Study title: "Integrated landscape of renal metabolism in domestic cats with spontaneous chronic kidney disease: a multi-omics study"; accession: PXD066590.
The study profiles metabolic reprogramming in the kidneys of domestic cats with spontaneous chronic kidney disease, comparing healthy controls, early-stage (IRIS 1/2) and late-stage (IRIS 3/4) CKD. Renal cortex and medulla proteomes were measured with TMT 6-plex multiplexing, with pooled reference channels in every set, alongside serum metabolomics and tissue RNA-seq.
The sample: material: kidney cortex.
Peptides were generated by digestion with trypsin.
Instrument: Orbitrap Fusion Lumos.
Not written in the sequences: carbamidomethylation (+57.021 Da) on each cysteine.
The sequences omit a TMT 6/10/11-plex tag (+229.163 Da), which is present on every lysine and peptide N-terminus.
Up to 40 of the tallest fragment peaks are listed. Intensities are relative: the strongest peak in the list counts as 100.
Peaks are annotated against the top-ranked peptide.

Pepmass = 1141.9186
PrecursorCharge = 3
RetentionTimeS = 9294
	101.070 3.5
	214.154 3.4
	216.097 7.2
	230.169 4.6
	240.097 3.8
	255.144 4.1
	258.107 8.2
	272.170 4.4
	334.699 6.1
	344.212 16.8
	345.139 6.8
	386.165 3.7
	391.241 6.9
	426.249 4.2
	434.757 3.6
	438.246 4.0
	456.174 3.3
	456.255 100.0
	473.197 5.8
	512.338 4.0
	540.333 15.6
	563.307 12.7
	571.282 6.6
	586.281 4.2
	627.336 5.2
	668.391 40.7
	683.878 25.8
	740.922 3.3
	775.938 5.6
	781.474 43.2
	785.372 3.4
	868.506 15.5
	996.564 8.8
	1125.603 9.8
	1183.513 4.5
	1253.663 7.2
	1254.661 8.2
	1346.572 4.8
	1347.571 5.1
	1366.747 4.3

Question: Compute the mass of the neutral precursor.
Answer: 3422.734 Da, calculated as (m/z − 1.00728) × 3.

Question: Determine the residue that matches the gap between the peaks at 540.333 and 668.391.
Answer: The step is 128.058; glutamine (Q) has residue mass 128.059 and matches it.

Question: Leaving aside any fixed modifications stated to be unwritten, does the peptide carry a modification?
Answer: No reportable modification.

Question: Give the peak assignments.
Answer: 272.17 -> y2 +PR, 456.26 -> y4 +PS, 571.28 -> y5 +D, 785.37 -> y7 +VD, 1183.51 -> y10 +CTH, 1346.57 -> y11 +Y, 344.21 -> b1 +N, 540.33 -> b3 +PV, 668.39 -> b4 +Q, 781.47 -> b5 +I, 868.51 -> b6 +S, 996.56 -> b7 +Q, 1125.60 -> b8 +E, 1253.66 -> b9 +Q, 1366.75 -> b10 +L, 255.14 -> y2-NH3, 438.25 -> y4-H2O, 512.34 -> a3, 216.10 -> int. SQ, 240.10 -> int. QE-H2O, 258.11 -> int. QE, 345.14 -> int. SQE, 386.17 -> int. QEQ, 473.20 -> int. SQEQ, 101.07 -> immonium Q, 230.17 -> cleaved tag, 1254.66 -> b9+i, 1347.57 -> y11+i

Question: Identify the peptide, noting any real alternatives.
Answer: NPVQISQEQLLALETALYCTHVDDPSPR
Assignment confidence: 0.99
Could also be: nothing close

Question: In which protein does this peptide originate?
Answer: Carbonic anhydrase (CA12, A0ABI7ZJ38), residues 240 to 267.

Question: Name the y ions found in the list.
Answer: y2, y4, y5, y7, y10 and y11.